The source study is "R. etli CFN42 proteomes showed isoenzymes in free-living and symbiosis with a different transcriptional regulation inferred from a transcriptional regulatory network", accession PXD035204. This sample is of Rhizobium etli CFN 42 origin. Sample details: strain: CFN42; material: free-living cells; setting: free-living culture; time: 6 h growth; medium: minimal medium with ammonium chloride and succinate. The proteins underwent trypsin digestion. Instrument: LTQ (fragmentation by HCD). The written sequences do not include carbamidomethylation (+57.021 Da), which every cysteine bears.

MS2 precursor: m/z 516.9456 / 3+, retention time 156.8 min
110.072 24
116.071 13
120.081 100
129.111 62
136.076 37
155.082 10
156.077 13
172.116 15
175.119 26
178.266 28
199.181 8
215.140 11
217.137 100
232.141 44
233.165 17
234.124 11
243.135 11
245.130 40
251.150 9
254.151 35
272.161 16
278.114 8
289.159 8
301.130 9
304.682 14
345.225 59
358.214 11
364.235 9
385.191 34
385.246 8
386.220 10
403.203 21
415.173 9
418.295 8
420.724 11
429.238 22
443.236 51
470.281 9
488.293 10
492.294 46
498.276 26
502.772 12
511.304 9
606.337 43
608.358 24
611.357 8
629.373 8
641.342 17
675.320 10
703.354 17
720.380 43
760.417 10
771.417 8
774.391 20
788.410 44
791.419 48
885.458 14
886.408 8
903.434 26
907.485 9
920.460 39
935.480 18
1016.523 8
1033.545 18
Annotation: 175.119 = y1 | 232.141 = y2 | 345.225 = y3 | 492.294 = y4 | 606.337 = y5 | 720.380 = y6 | 791.419 = y7 | 920.460 = y8 | 1033.545 = y9 | 245.130 = b2 | 403.203 = b4 | 629.373 = b6 | 703.354 = y6-NH3 | 774.391 = y7-NH3 | 903.434 = y8-NH3 | 1016.523 = y9-NH3 | 385.191 = b4-H2O | 498.276 = b5-H2O | 611.357 = b6-H2O | 217.137 = a2 | 215.140 = internal TI | 243.135 = internal LE | 254.151 = internal IGT-H2O | 272.161 = internal IGT | 385.246 = internal IGTI | 120.081 = imm. F
Ranking: {"MIGTILEANNFLGR": "99%"}
Theoretical neutral mass: 1547.8130 Da
Mass error: +1.3 ppm
Bond coverage: 11 of 13
Protein match: Large ribosomal subunit assembly factor BipA (typA, Q2K3C5)
Position in protein: 205-218
Organism: Rhizobium etli
Stretches of unproven order: M1-I2, G3-T4